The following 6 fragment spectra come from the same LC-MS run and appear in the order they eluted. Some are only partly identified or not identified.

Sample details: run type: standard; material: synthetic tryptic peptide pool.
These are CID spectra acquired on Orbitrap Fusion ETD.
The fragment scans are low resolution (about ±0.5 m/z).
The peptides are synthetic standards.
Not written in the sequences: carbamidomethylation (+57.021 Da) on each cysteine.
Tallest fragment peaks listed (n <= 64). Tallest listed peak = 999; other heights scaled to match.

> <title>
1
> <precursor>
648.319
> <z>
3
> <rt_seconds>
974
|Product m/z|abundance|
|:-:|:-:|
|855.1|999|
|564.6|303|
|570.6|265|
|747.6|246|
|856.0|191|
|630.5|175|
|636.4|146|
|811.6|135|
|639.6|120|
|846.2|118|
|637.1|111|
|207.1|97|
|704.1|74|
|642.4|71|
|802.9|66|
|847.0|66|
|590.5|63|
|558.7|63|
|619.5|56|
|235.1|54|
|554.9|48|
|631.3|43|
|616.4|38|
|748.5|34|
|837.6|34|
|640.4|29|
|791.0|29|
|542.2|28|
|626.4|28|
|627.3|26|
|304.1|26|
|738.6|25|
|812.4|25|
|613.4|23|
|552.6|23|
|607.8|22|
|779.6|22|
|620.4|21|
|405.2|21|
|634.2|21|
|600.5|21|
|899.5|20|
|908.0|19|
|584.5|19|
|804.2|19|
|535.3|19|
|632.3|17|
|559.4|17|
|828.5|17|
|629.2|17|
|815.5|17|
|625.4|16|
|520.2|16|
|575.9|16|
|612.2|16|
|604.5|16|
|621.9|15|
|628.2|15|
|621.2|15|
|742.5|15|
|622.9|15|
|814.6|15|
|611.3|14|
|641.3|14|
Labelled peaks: -
Candidate sequences: no reliable match

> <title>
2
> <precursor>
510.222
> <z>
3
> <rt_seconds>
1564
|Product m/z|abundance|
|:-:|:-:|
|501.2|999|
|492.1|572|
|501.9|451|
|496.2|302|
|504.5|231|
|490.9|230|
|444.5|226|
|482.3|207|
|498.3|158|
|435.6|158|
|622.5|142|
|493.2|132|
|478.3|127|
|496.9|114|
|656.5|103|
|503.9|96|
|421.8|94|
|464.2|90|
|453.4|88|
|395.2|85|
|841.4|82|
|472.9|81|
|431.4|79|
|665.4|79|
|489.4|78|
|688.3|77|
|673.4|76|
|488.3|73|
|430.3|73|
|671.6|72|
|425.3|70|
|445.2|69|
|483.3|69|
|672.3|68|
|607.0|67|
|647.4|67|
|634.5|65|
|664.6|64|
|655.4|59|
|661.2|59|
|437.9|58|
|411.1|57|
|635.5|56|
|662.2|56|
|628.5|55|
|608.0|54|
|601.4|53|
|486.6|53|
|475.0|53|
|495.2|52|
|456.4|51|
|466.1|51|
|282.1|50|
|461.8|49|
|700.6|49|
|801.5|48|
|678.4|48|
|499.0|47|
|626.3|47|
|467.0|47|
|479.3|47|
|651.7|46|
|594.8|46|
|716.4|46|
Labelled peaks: -
Candidate sequences: not identified

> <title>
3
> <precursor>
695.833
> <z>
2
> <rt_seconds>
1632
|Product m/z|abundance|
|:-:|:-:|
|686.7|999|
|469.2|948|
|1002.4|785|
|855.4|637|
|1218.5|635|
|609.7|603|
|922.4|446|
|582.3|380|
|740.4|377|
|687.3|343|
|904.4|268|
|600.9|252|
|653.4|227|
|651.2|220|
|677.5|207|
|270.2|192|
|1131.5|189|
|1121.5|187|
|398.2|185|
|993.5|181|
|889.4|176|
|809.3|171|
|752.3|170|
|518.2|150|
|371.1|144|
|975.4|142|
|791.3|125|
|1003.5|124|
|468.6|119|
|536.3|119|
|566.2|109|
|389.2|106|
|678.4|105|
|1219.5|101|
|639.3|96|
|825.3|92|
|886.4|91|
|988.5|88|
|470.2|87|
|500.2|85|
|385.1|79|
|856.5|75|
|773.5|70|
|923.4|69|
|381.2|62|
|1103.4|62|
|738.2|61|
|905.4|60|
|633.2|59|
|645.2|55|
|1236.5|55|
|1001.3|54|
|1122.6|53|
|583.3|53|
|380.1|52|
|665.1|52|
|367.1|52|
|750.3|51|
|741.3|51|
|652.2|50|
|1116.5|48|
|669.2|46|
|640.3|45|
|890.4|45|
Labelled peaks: -
Candidate sequences: no reliable match

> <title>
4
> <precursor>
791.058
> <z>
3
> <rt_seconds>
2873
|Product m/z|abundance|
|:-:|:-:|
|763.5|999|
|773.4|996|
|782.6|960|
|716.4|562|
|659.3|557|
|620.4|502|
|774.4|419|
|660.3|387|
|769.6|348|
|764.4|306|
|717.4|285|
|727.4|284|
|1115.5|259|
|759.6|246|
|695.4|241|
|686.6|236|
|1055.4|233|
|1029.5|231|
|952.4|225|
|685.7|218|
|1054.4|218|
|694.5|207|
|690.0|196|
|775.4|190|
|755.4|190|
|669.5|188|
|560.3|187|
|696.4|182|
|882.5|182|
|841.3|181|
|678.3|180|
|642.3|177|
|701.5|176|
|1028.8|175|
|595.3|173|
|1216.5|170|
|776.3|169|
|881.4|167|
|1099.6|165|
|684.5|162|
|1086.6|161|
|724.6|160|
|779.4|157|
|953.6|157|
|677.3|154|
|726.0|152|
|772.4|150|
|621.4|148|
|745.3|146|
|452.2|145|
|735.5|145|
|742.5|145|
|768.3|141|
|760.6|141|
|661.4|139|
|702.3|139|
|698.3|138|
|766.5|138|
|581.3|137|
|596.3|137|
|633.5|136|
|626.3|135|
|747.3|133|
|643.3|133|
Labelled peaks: 452.2 y(3), 581.3 y(4), 659.3 b(11)++, 694.5 y(5), 716.4 b(12)++, 841.3 y(6) or b(7), 1055.4 y(8)
Candidate sequences:
* CLDPAQRALYKDVM[Oxidation]LENYR	30%

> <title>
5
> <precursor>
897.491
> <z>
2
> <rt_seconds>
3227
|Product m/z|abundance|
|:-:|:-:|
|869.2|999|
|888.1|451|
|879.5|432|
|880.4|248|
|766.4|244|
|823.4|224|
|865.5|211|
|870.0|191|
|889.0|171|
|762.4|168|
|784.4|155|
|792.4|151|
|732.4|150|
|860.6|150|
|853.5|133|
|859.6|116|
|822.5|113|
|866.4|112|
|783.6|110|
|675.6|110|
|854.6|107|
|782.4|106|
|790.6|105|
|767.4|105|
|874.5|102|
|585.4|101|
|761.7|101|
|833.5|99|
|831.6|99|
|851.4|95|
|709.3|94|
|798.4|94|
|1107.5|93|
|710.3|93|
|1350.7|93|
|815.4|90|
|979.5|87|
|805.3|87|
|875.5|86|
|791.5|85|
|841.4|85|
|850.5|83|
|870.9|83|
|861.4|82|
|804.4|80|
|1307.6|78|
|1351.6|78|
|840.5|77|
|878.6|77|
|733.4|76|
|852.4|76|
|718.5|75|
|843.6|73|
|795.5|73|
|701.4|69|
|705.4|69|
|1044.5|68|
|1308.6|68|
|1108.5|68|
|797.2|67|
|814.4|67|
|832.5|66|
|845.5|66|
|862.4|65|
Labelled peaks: -
Candidate sequences: unidentified

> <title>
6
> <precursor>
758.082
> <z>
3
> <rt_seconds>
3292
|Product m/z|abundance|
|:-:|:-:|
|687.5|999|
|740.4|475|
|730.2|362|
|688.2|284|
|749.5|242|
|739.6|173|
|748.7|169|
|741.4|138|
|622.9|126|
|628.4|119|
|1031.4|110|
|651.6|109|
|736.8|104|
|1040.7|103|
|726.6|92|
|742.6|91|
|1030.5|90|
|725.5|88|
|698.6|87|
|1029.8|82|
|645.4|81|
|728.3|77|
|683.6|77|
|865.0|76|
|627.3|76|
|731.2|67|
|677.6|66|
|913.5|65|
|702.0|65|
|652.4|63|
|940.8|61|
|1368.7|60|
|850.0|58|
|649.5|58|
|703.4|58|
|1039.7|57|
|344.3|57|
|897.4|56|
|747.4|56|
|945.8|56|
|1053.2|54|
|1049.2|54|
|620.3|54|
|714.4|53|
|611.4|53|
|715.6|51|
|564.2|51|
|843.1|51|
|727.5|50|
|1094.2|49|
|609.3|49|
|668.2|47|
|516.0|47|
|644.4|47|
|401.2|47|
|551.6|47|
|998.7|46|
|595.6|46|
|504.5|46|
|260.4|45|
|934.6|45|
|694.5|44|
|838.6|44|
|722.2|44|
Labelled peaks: -
Candidate sequences: no reliable match